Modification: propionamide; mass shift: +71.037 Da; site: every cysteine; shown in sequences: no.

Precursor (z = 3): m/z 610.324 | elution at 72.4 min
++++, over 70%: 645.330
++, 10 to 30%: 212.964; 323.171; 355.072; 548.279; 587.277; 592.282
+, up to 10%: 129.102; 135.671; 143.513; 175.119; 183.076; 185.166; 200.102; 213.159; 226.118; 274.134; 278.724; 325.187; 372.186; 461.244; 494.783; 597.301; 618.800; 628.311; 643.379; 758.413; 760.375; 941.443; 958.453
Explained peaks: {"y_1": 175.119, "y_4": 461.244, "y_5": 548.279, "y_6": 645.330, "y_6 2+": 323.171, "y_7": 758.413, "b_2": 200.102, "b_4": 372.186, "b_6": 597.301, "b_9": 958.453, "y_6-NH3": 628.311, "b_2-NH3": 183.076, "b_9-NH3": 941.443, "int(PQ)": 226.118, "int(PQV)": 325.187, "int(PQVFD)": 587.277}
Proposed sequence: AQATPQVFDLLPSASQR (0.99)
Chemical formula: C80H129N23O26
Calculated mass: 1827.9479 Da
Explained intensity: 69%
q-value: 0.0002
Protein match: Thrombospondin-4 (THBS4, Q3SWW8)
Location: 24-40
Protein's organism: Bos taurus
Neutral mass: 1827.950 Da
Order taken from the database: A1-Q2, A3-T4, P5-Q6, V7-D9, A14-Q16

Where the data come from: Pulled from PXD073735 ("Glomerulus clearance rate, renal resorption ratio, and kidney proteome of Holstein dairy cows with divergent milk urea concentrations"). This one is from Bos taurus. Digestion of the proteins employed trypsin. MS used: Q Exactive HF.